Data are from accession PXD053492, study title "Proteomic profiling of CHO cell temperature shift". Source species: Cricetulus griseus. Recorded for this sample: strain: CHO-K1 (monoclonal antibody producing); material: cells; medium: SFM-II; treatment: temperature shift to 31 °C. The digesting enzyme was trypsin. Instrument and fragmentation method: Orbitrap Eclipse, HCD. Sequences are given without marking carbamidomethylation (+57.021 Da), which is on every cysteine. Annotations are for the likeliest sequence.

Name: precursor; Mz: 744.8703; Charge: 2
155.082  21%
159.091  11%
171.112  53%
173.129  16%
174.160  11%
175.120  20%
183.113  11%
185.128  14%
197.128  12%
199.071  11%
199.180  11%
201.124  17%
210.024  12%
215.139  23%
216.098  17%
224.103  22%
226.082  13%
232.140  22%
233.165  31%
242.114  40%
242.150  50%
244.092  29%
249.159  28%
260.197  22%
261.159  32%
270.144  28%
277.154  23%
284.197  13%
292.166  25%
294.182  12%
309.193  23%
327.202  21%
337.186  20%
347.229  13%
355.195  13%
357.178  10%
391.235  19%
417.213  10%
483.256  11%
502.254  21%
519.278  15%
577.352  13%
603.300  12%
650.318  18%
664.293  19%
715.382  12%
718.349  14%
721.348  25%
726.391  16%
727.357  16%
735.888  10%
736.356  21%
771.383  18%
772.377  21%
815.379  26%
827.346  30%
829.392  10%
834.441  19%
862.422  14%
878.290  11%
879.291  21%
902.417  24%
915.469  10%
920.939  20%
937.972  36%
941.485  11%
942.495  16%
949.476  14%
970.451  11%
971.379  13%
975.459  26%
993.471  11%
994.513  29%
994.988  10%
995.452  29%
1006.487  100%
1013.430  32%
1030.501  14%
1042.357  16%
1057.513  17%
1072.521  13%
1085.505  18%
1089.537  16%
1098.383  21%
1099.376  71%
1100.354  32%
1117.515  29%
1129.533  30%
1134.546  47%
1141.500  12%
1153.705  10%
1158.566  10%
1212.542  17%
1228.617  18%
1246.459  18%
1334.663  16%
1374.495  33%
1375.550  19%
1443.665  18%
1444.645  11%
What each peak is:
b2	155.082
b3-H2O	224.103
b3	242.114
y2	260.197
a4	327.202
b4-H2O	337.186
b4	355.195
int GDLA	357.178
b5	483.256
y5-NH3	502.254
y5	519.278
y6	650.318
parent-NH3²⁺	736.356
y8	834.441
y9	949.476
y10	1006.487
y11-NH3	1117.515
y11	1134.546
y13	1334.663
Call: GPSLQGDLAMSGDIK
Conf.: very high
Close rivals: -
Modified residues: none
Molecular formula: C62H105N17O23S
Calculated monoisotopic mass: 1487.7290 Da
Backbone bonds with an ion: 9 of 14
Precursor neutral mass: 1487.726 Da
Order not shown by the fragments: G1-P2, L8-A9, S11-D13, I14-K15